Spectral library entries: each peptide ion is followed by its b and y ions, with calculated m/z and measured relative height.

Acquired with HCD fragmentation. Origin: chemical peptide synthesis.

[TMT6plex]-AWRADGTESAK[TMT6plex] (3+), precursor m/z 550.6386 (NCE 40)
{301.207, 1642} [b1]
{322.198, 2090} [b3^2]
{376.276, 8208} [y1]
{415.230, 10000} [b5^2]
{443.740, 448} [b6^2]
{447.313, 4626} [y2]
{487.287, 2090} [b2]
{534.345, 6118} [y3]
{558.785, 1194} [b8^2]
{663.387, 2686} [y4]
{714.425, 746} [b4]
{764.435, 746} [y5]
{821.457, 4180} [y6]
{829.452, 1642} [b5]
{1007.521, 597} [y8]

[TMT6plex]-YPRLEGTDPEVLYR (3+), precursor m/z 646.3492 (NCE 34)
{175.119, 1300} [y1]
{323.697, 500} [b3^2]
{338.182, 200} [y2]
{388.719, 400} [y6^2]
{393.234, 600} [b1]
{444.761, 700} [b5^2]
{451.266, 200} [y3]
{473.271, 100} [b6^2]
{523.795, 100} [b7^2]
{550.335, 700} [y4]
{581.309, 10000} [b8^2]
{629.835, 100} [b9^2]
{679.377, 100} [y5]
{694.356, 1300} [b10^2]
{743.891, 700} [b11^2]
{772.907, 200} [y13^2]
{776.430, 4099} [y6]
{800.433, 400} [b12^2]
{881.964, 100} [b13^2]
{891.457, 700} [y7]
{1049.526, 200} [y9]

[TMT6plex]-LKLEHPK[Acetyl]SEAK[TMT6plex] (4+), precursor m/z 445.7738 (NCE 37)
{224.160, 400} [y2^2]
{236.178, 100} [b2^2]
{376.276, 10000} [y1]
{417.250, 100} [y5^2]
{425.771, 2000} [b5^2]
{437.249, 200} [y9^3]
{447.313, 6802} [y2]
{465.777, 1200} [y6^2]
{471.349, 2500} [b2]
{474.297, 400} [b6^2]
{534.306, 200} [y7^2]
{559.350, 2500} [b7^2]
{576.355, 900} [y3]
{584.433, 400} [b3]
{602.866, 1100} [b8^2]
{655.369, 400} [y9^2]
{663.387, 1100} [y4]
{667.388, 700} [b9^2]
{713.476, 1500} [b4]
{833.493, 300} [y5]
{850.535, 1801} [b5]
{930.546, 700} [y6]

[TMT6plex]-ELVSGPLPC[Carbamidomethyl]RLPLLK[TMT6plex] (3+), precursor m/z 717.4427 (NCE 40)
{350.252, 500} [y4^2]
{359.213, 7998} [b1]
{376.276, 7202} [y1]
{472.297, 7002} [b2]
{484.845, 500} [y6^2]
{489.360, 4299} [y2]
{564.860, 100} [y7^2]
{571.365, 4900} [b3]
{602.444, 1400} [y3]
{613.386, 1300} [y8^2]
{658.397, 2900} [b4]
{669.874, 3000} [b10^2]
{699.497, 10000} [y4]
{715.419, 7002} [b5]
{718.455, 700} [y10^2]
{726.416, 600} [b11^2]
{746.965, 1100} [y11^2]
{774.942, 300} [b12^2]
{790.481, 2900} [y12^2]
{812.472, 500} [b6]
{831.484, 1100} [b13^2]
{840.016, 2200} [y13^2]
{888.026, 700} [b14^2]
{896.558, 3000} [y14^2]
{925.556, 5098} [b7]
{968.682, 100} [y6]
{1022.608, 100} [b8]
{1128.712, 200} [y7]
{1182.639, 400} [b9]
{1225.765, 1200} [y8]
{1435.902, 500} [y10]
{1451.824, 200} [b11]
{1492.923, 400} [y11]
{1579.956, 800} [y12]
{1679.024, 100} [y13]

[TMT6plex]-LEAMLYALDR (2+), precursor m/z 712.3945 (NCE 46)
{175.119, 10000} [y1]
{290.146, 800} [y2]
{343.254, 2500} [b1]
{403.230, 500} [y3]
{472.297, 4800} [b2]
{474.267, 700} [y4]
{543.334, 6299} [b3]
{637.330, 600} [y5]
{674.374, 7598} [b4]
{750.414, 400} [y6]
{787.459, 3701} [b5]
{881.455, 300} [y7]
{950.522, 700} [b6]
{952.492, 800} [y8]
{1021.559, 200} [b7]
{1081.535, 400} [y9]